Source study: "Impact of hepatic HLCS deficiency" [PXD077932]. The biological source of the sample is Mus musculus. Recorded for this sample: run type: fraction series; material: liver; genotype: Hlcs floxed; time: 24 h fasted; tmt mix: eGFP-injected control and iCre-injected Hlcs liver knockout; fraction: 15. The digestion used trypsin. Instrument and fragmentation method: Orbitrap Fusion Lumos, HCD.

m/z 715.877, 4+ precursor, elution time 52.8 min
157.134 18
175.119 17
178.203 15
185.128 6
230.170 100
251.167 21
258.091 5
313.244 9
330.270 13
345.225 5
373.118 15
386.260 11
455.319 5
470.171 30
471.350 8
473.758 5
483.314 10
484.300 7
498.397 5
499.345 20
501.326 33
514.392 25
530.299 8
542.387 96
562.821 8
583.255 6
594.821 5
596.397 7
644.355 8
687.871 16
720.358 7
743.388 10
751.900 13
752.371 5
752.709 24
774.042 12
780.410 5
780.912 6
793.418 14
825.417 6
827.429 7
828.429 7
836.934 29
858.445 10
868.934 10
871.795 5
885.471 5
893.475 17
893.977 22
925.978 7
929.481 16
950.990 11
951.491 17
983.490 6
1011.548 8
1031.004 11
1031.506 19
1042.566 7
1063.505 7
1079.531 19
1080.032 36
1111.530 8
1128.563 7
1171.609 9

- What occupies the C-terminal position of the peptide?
  Arginine, i.e. R.

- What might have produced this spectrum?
    ALK(+229.16)PPC(+57.02)DLSM(+15.99)QSVEIAGTTDGIRR - 99%

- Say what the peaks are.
  y1 at 175.12, y4 at 501.33, y4²⁺ at 251.17, y9²⁺ at 473.76, y10²⁺ at 530.30, y11²⁺ at 594.82, y12²⁺ at 644.36, y13²⁺ at 687.87, y14²⁺ at 751.90, y15²⁺ at 825.42, y16²⁺ at 868.93, y20²⁺ at 1111.53, b2 at 185.13, b3 at 542.39, b7 at 1011.55, b8²⁺ at 562.82, b13²⁺ at 836.93, y4-H2O at 483.31, y4-NH3 at 484.30, y8-NH3 at 858.45, y9-NH3 at 929.48, y10-NH3 at 1042.57, y11-NH3 at 1171.61, y14-NH3²⁺ at 743.39, y15-CH4SO²⁺ at 793.42, y20-CH4SO²⁺ at 1079.53, a2 at 157.13, a3 at 514.39, internal PC(+57.02) at 258.09, internal PC(+57.02)D at 373.12, internal K(+229.16)P at 455.32, internal PPC(+57.02)D at 470.17, internal LK(+229.16) at 471.35, internal PPC(+57.02)DL at 583.26, intact tag at 230.17, y20-CH4SO²⁺ 13C at 1080.03